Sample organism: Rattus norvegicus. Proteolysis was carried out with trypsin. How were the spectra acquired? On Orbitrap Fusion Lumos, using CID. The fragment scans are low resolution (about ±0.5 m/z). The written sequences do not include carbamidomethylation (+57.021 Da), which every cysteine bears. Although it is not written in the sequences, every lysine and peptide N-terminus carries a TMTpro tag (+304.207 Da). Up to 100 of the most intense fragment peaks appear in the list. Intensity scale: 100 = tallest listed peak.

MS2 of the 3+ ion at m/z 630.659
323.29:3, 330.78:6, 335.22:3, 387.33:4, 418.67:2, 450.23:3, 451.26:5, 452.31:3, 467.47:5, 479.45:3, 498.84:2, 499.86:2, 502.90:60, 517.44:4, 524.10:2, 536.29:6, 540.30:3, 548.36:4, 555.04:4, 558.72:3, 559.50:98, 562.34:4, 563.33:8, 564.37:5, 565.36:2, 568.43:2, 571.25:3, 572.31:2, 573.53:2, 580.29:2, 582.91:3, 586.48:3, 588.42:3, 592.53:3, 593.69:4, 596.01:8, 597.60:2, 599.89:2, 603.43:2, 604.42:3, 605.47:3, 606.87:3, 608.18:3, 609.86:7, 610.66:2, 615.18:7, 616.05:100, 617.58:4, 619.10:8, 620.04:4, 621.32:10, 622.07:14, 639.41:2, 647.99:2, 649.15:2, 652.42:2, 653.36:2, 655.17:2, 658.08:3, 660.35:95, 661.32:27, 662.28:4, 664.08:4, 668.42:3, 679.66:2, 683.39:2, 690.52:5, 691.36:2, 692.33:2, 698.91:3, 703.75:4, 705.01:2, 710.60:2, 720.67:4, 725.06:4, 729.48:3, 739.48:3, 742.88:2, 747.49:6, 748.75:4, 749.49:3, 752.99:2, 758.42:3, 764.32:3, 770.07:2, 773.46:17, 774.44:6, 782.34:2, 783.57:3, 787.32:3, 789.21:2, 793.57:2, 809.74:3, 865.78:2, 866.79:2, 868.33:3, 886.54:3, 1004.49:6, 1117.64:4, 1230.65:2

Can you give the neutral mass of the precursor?
A neutral mass of 1888.955 Da follows from (m/z − 1.00728) × 3.

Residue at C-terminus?
Residue: arginine (R).

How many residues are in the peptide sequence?
It contains 14 residues.

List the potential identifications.
1. EEPSADALLPIDCR, 99%

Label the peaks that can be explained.
y2 at 335.22 | y3 at 450.23 | y6 at 773.46 | y7 at 886.54 | b4 at 747.49 | b7 at 1004.49 | b7^2 at 502.90 | b8 at 1117.64 | b8^2 at 559.50 | y4 or b2 at 563.33 | b9^2 or y11^2 at 616.05 | y5 or b3 at 660.35 | y6 13C at 774.44

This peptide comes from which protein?
Complement component C9 (C9, Q62930), residues 29 to 42.

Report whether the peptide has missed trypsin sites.
No, none.